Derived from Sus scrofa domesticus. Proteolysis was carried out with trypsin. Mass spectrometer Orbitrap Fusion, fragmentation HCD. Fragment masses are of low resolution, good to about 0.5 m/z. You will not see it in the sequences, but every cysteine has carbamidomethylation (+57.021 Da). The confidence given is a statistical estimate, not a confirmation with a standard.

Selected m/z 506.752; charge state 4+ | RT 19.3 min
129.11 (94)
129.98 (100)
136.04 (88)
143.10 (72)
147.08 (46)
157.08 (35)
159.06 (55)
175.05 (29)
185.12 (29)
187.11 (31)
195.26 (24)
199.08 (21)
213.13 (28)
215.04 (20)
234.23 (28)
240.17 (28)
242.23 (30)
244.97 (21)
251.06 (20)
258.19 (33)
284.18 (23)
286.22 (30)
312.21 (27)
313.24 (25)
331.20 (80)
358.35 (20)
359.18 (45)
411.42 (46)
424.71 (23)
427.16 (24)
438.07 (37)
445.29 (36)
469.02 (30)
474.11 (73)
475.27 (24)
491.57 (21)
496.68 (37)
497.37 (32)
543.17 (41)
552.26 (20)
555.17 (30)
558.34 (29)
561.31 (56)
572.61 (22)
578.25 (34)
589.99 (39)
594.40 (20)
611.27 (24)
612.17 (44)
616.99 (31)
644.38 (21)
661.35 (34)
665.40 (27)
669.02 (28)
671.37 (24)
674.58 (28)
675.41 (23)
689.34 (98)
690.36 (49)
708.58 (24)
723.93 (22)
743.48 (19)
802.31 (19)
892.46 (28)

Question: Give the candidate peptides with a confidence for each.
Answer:
1) SRDDSQLNGDHGALLNPSK | near certain

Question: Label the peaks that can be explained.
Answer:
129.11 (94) y1-H2O
129.98 (100) ?
136.04 (88) ?
143.10 (72) ?
147.08 (46) y1
157.08 (35) ?
159.06 (55) ?
175.05 (29) ?
185.12 (29) ?
187.11 (31) ?
195.26 (24) ?
199.08 (21) ?
213.13 (28) ?
215.04 (20) ?
234.23 (28) y2
240.17 (28) ?
242.23 (30) ?
244.97 (21) ?
251.06 (20) ?
258.19 (33) ?
284.18 (23) ?
286.22 (30) ?
312.21 (27) ?
313.24 (25) ?
331.20 (80) y3
358.35 (20) ?
359.18 (45) b3
411.42 (46) ?
424.71 (23) ?
427.16 (24) ?
438.07 (37) ?
445.29 (36) y4
469.02 (30) y9(2+)
474.11 (73) b4
475.27 (24) b4 M+1
491.57 (21) ?
496.68 (37) ?
497.37 (32) ?
543.17 (41) ?
552.26 (20) ?
555.17 (30) ?
558.34 (29) y5
561.31 (56) b5
572.61 (22) ?
578.25 (34) ?
589.99 (39) ?
594.40 (20) ?
611.27 (24) ?
612.17 (44) y12(2+)
616.99 (31) ?
644.38 (21) ?
661.35 (34) ?
665.40 (27) ?
669.02 (28) ?
671.37 (24) y6
674.58 (28) ?
675.41 (23) ?
689.34 (98) b6
690.36 (49) b6 M+1
708.58 (24) ?
723.93 (22) ?
743.48 (19) ?
802.31 (19) b7
892.46 (28) ?

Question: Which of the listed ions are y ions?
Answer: y1, y2, y3, y4, y5, y6, y9 and y12.

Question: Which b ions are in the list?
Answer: b3, b4, b5, b6 and b7.

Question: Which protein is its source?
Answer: Cell cycle control protein (TMEM30A, A0A8D1F655), residues 137 to 155.